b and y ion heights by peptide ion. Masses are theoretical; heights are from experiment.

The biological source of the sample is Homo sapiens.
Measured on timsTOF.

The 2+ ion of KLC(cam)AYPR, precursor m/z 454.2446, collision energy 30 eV
pic 402.217 / 0.253 "b(3)+"
pic 435.235 / 0.437 "y(3)+"
pic 473.254 / 0.231 "b(4)+"
pic 506.272 / 0.733 "y(4)+"
pic 666.303 / 1.000 "y(5)+"
pic 779.387 / 0.834 "y(6)+"

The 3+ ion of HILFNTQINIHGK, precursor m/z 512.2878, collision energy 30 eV
pic 204.134 / 0.481 "y(2)+"
pic 251.150 / 0.269 "b(2)+"
pic 313.176 / 0.583 "b(5)++"
pic 341.193 / 1.000 "y(3)+"
pic 341.206 / 0.961 "y(6)++"
pic 364.234 / 0.731 "b(3)+"
pic 454.277 / 0.590 "y(4)+"
pic 511.303 / 0.846 "b(4)+"
pic 568.320 / 0.782 "y(5)+"
pic 625.346 / 0.519 "b(5)+"
pic 681.404 / 0.429 "y(6)+"
pic 726.393 / 0.449 "b(6)+"
pic 809.463 / 0.487 "y(7)+"
pic 854.452 / 0.218 "b(7)+"
pic 910.510 / 0.135 "y(8)+"

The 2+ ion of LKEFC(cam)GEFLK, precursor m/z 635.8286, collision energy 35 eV
pic 242.186 / 1.000 "b(2)+"
pic 260.197 / 0.522 "y(2)+"
pic 407.265 / 0.484 "y(3)+"
pic 593.329 / 0.312 "y(5)+"
pic 753.360 / 0.318 "y(6)+"
pic 864.392 / 0.089 "b(7)+"
pic 900.428 / 0.229 "y(7)+"
pic 1011.460 / 0.268 "b(8)+"
pic 1029.471 / 0.446 "y(8)+"

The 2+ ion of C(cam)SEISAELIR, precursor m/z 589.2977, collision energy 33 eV
pic 248.070 / 0.533 "b(2)+"
pic 377.113 / 0.593 "b(3)+"
pic 401.287 / 0.467 "y(3)+"
pic 530.330 / 0.430 "y(4)+"
pic 601.367 / 0.400 "y(5)+"
pic 688.399 / 0.881 "y(6)+"
pic 801.483 / 1.000 "y(7)+"
pic 930.525 / 0.400 "y(8)+"
pic 1017.557 / 0.659 "y(9)+"

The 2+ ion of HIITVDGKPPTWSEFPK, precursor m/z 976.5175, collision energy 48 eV
pic 364.234 / 0.555 "b(3)+"
pic 465.282 / 0.940 "b(4)+"
pic 564.350 / 0.822 "b(5)+"
pic 864.494 / 0.584 "b(8)+"
pic 894.436 / 1.000 "y(7)+"
pic 991.488 / 0.891 "y(8)+"
pic 1088.541 / 0.119 "y(9)+"

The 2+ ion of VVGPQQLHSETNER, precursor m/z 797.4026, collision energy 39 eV
pic 519.252 / 0.616 "y(4)+"
pic 609.336 / 0.616 "b(6)+"
pic 648.295 / 0.188 "y(5)+"
pic 722.420 / 0.420 "b(7)+"
pic 735.327 / 0.420 "y(6)+"
pic 859.478 / 0.268 "b(8)+"
pic 872.386 / 1.000 "y(7)+"
pic 946.510 / 0.268 "b(9)+"
pic 985.470 / 0.377 "y(8)+"
pic 1113.528 / 0.580 "y(9)+"

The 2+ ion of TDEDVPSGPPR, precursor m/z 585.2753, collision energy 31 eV
pic 217.082 / 0.122 "b(2)+"
pic 272.172 / 0.091 "y(2)+"
pic 346.124 / 0.038 "b(3)+"
pic 426.246 / 0.111 "y(4)+"
pic 461.151 / 0.307 "b(4)+"
pic 513.278 / 0.159 "y(5)+"
pic 560.220 / 0.130 "b(5)+"
pic 610.331 / 1.000 "y(6)+"
pic 709.399 / 0.104 "y(7)+"
pic 824.426 / 0.265 "y(8)+"
pic 898.379 / 0.088 "b(9)+"
pic 953.469 / 0.223 "y(9)+"

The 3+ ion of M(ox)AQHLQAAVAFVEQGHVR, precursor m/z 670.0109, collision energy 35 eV
pic 363.174 / 0.530 "b(6)++"
pic 398.692 / 0.672 "b(7)++"
pic 412.722 / 0.896 "y(7)++"
pic 434.211 / 0.694 "b(8)++"
pic 468.268 / 0.798 "y(4)+"
pic 483.745 / 0.746 "b(9)++"
pic 484.197 / 0.351 "b(4)+"
pic 486.257 / 1.000 "y(8)++"
pic 519.263 / 0.627 "b(10)++"
pic 571.309 / 0.410 "y(10)++"
pic 592.798 / 0.194 "b(11)++"
pic 596.326 / 0.291 "y(5)+"
pic 597.281 / 0.567 "b(5)+"
pic 642.346 / 0.567 "y(12)++"
pic 725.340 / 0.575 "b(6)+"
pic 725.369 / 0.843 "y(6)+"
pic 796.377 / 0.806 "b(7)+"
pic 799.393 / 0.313 "b(15)++"
pic 824.437 / 0.500 "y(7)+"
pic 867.414 / 0.769 "b(8)+"
pic 966.483 / 0.157 "b(9)+"
pic 971.506 / 0.485 "y(8)+"
pic 1037.520 / 0.284 "b(10)+"
pic 1042.543 / 0.321 "y(9)+"
pic 1141.611 / 0.403 "y(10)+"
pic 1283.656 / 0.313 "b(12)+"

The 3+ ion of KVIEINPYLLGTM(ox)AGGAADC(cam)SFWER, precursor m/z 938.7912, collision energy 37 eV
pic 304.162 / 0.274 "y(2)+"
pic 490.241 / 0.991 "y(3)+"
pic 583.381 / 0.460 "b(5)+"
pic 592.358 / 1.000 "b(10)++"
pic 599.751 / 0.752 "y(10)++"
pic 697.424 / 0.283 "b(6)+"
pic 724.341 / 0.265 "y(5)+"
pic 744.910 / 0.682 "b(13)++"
pic 816.333 / 0.540 "y(15)++"
pic 872.875 / 0.593 "y(16)++"
pic 957.540 / 0.310 "b(8)+"
pic 966.001 / 0.611 "b(19)++"
pic 999.399 / 0.363 "y(7)+"
pic 1059.475 / 0.858 "y(19)++"
pic 1070.436 / 0.460 "y(8)+"
pic 1070.625 / 0.929 "b(9)+"
pic 1141.473 / 0.478 "y(9)+"
pic 1198.495 / 0.699 "y(10)+"
pic 1255.516 / 0.221 "y(11)+"
pic 1326.553 / 0.230 "y(12)+"

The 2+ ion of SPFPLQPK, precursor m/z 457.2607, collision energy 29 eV
pic 244.166 / 0.549 "y(2)+"
pic 372.224 / 0.658 "y(3)+"
pic 542.297 / 0.450 "b(5)+"
pic 582.361 / 1.000 "y(5)+"
pic 729.429 / 0.585 "y(6)+"
pic 826.482 / 0.351 "y(7)+"

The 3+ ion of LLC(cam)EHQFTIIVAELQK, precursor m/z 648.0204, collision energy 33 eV
pic 387.206 / 0.035 "b(3)+"
pic 388.255 / 0.127 "y(3)+"
pic 464.721 / 0.316 "b(7)++"
pic 515.245 / 0.269 "b(8)++"
pic 516.249 / 0.168 "b(4)+"
pic 517.298 / 0.209 "y(4)+"
pic 571.787 / 0.228 "b(9)++"
pic 588.335 / 0.782 "y(5)+"
pic 653.308 / 0.307 "b(5)+"
pic 687.404 / 1.000 "y(6)+"
pic 713.906 / 0.165 "y(12)++"
pic 778.428 / 0.247 "y(13)++"
pic 781.366 / 0.231 "b(6)+"
pic 800.488 / 0.626 "y(7)+"
pic 858.443 / 0.345 "y(14)++"
pic 913.572 / 0.231 "y(8)+"
pic 914.985 / 0.316 "y(15)++"
pic 928.435 / 0.443 "b(7)+"
pic 1014.619 / 0.085 "y(9)+"
pic 1029.482 / 0.475 "b(8)+"
pic 1142.566 / 0.171 "b(9)+"
pic 1161.688 / 0.190 "y(10)+"
pic 1289.746 / 0.139 "y(11)+"

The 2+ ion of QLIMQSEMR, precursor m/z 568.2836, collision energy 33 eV
pic 355.234 / 0.563 "b(3)+"
pic 486.274 / 0.428 "b(4)+"
pic 522.234 / 0.151 "y(4)+"
pic 614.333 / 0.714 "b(5)+"
pic 650.293 / 1.000 "y(5)+"
pic 781.333 / 0.924 "y(6)+"
pic 894.417 / 0.580 "y(7)+"

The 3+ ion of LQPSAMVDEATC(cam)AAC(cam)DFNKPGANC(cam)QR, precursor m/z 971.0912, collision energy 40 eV
pic 577.251 / 0.462 "y(4)+"
pic 802.362 / 0.500 "y(7)+"
pic 930.457 / 0.283 "y(8)+"
pic 935.393 / 0.387 "y(16)++"
pic 970.912 / 0.490 "y(17)++"
pic 1142.481 / 0.679 "y(20)++"
pic 1191.569 / 0.736 "y(10)+"
pic 1335.562 / 1.000 "y(24)++"